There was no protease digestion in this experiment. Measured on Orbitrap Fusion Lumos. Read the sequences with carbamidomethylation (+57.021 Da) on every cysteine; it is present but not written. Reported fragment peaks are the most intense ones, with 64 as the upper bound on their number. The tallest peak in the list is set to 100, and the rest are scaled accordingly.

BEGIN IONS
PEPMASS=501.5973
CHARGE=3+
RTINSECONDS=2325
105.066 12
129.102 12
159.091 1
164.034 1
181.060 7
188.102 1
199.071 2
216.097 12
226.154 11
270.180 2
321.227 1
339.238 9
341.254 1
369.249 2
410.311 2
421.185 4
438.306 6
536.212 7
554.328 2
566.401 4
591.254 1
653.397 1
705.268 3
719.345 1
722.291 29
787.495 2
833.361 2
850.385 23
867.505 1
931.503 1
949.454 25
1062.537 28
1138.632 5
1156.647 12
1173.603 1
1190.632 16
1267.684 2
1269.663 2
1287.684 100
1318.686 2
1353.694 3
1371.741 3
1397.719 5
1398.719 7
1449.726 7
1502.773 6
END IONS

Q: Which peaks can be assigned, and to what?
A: 421.185: y3 +RDM, 536.212: y4 +D, 722.291: y5 +W, 850.385: y6 +K, 949.454: y7 +V, 1062.537: y8 +I, 1190.632: y9 +K, 1287.684: y10 +P, 216.097: b2 +SQ, 554.328: b5 +PKI, 653.397: b6 +V, 705.268: y5-NH3, 833.361: y6-NH3, 1173.603: y9-NH3, 1269.663: y10-H2O, 1398.719: y11-NH3, 199.071: b2-NH3, 188.102: a2, 1502.773: precursor, 226.154: int PK, 339.238: int PKI, 341.254: int KIV, 438.306: int PKIV, 566.401: int PKIVK, 159.091: W immonium

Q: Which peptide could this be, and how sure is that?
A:
1. SQPKIVKWDRDM (99%)